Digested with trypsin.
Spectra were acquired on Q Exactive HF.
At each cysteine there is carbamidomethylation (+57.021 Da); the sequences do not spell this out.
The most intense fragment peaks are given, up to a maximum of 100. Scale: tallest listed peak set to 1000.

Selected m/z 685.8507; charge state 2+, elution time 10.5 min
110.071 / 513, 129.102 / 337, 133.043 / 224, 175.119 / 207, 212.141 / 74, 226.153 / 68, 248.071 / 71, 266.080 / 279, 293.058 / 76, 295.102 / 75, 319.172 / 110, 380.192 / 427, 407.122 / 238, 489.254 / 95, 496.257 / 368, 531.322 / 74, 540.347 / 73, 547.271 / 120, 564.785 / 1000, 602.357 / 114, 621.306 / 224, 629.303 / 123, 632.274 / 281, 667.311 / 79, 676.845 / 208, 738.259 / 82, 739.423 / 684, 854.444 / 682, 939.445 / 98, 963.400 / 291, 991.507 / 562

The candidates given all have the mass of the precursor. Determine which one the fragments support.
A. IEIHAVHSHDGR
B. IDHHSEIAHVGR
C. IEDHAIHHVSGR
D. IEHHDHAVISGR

D, that is, IEHHDHAVISGR.

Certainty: 99%
Peak labels:
- imm. H, 110.071
- y1, 175.119
- y3, 319.172
- b3, 380.192
- y9^2, 496.257
- y5, 531.322
- y10^2, 564.785
- y6, 602.357
- y11^2, 629.303
- b5, 632.274
- parent-H2O^2, 676.845
- y7, 739.423
- y8, 854.444
- b8, 939.445
- y9, 991.507